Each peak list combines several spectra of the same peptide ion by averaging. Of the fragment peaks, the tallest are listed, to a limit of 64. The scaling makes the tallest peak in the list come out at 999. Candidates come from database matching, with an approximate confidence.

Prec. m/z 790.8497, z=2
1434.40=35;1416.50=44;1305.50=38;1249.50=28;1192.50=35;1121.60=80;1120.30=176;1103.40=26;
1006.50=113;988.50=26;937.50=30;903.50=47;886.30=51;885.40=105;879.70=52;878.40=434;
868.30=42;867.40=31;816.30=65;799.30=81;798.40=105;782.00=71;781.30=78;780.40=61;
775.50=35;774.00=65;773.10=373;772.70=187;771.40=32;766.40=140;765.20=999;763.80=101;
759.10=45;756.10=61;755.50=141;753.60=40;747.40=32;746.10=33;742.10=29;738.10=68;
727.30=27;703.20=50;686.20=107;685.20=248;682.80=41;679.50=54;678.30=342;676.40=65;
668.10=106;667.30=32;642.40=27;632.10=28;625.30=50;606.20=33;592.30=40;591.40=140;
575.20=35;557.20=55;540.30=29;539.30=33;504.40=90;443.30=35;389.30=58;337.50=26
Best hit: ESDENQLSSSDLEK 99%
Modifications: none; Chemical formula: C62H101N17O31; Monoisotopic mass: 1579.6849 Da; Backbone bonds with an ion: 11 of 13; Protein match: Uncharacterized RING finger protein C2F3.16 (SPAC2F3.16, O14099); Protein positions: 117-130; Taxon: Schizosaccharomyces pombe; Stretches of unproven order: E1-S2, E13-K14
Labelled peaks: y7 = 765.20, y8 = 878.40, y6 = 678.30, b6-18 = 685.20, y10 = 1120.30, y5 = 591.40, y9 = 1006.50, b8-18 = 885.40, b7-18 = 798.40, y4 = 504.40, p-18^2+ = 782.00, b7 = 816.30, y3 = 389.30, b5-18 = 557.20, y11^2+ = 625.30, b6 = 703.20, b8 = 903.50, b13-18 = 1416.50, y12^2+ = 682.80, y5 isotope = 592.30, b12 = 1305.50, b5 = 575.20, b11 = 1192.50, y7-18 = 747.40, y11 = 1249.50, y10-17 = 1103.40, y9-18 = 988.50

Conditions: The origin of the sample is Schizosaccharomyces pombe. MS2 fragmentation method: CID. Expect fragment mass errors of up to 0.5 m/z.